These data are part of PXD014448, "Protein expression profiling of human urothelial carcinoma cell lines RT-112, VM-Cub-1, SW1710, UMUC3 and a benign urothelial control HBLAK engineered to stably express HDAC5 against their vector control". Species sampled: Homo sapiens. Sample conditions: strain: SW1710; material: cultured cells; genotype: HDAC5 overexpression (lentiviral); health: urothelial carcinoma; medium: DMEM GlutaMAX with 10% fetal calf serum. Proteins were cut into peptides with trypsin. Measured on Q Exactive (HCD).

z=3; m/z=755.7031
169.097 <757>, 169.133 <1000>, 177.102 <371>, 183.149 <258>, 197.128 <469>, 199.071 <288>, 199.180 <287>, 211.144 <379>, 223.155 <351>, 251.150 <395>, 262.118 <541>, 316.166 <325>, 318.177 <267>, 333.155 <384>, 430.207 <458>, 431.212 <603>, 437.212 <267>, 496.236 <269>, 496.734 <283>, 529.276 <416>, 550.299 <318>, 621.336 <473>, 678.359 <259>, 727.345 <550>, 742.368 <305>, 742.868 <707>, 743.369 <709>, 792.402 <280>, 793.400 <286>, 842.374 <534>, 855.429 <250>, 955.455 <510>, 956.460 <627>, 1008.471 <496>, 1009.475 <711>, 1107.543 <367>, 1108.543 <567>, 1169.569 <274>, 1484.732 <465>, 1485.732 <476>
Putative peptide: [Carbamidomethyl]-FGAVFLWDSGSSVGEITGHNK
Posterior probability: 35%
Measured neutral mass: 2264.087 Da
Assignments:
| m/z | ion |
|---|---|
| 177.10 | a1 |
| 262.12 | b2 |
| 333.16 | b3 |
| 855.43 | y8 |